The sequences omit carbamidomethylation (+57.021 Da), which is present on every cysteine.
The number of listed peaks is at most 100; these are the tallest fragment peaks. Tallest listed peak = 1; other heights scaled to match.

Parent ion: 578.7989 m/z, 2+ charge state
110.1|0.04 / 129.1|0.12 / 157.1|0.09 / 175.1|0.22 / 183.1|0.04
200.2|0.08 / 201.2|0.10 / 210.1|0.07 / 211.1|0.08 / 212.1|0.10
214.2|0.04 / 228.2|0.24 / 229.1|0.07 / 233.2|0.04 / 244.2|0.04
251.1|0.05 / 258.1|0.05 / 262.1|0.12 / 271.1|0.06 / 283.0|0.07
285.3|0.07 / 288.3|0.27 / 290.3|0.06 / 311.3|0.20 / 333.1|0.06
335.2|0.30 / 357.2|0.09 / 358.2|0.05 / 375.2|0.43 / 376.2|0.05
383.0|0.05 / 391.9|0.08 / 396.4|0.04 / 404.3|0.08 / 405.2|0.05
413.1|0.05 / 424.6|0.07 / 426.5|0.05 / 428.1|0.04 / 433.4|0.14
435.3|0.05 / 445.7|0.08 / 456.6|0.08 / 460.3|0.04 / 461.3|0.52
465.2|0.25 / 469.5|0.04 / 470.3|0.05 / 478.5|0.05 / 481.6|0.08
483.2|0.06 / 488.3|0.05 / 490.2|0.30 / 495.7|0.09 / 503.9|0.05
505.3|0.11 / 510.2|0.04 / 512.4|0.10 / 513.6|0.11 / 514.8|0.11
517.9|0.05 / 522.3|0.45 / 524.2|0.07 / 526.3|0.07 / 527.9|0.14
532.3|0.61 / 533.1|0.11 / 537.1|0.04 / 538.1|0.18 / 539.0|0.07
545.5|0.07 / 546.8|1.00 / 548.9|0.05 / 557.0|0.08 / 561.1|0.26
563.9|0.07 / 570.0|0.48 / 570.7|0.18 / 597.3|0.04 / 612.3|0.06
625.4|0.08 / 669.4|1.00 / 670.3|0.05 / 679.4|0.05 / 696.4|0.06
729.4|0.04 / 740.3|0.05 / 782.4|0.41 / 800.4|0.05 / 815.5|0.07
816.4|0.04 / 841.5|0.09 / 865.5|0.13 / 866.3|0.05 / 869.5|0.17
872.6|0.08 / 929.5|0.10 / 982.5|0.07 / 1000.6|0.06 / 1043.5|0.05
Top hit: INM(+15.99)IHAGAASR (confidence 99%)
Theoretical neutral mass: 1155.5819 Da
Explained intensity: 50%
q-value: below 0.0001
Measured neutral mass: 1155.583 Da
Residues the ladder does not order: none
What each peak is:
immonium H	110.1
y1-H2O	157.1
y1	175.1
a2	200.2
b2-H2O	210.1
b2-NH3	211.1
b2	228.2
y2-H2O	244.2
y2	262.1
y3	333.1
y7(2+)	335.2
b3-H2O	357.2
b3	375.2
b3 isotope	376.2
y4	404.3
a4	460.3
y5	461.3
y9(2+)	465.2
b4-H2O	470.3
b4	488.3
y10(2+)	522.3
y6	532.3
y6 isotope	533.1
parent-H2O(2+)	570.0
a5	597.3
b5	625.4
y7	669.4
y7 isotope	670.3
b6-NH3	679.4
b6	696.4
y8	782.4
y9	929.5
b10	982.5
y10	1043.5

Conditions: The proteins underwent trypsin digestion. Measurements were performed with Orbitrap Fusion Lumos as the instrument. Low-resolution MS/MS; allow 0.5 m/z on fragment masses.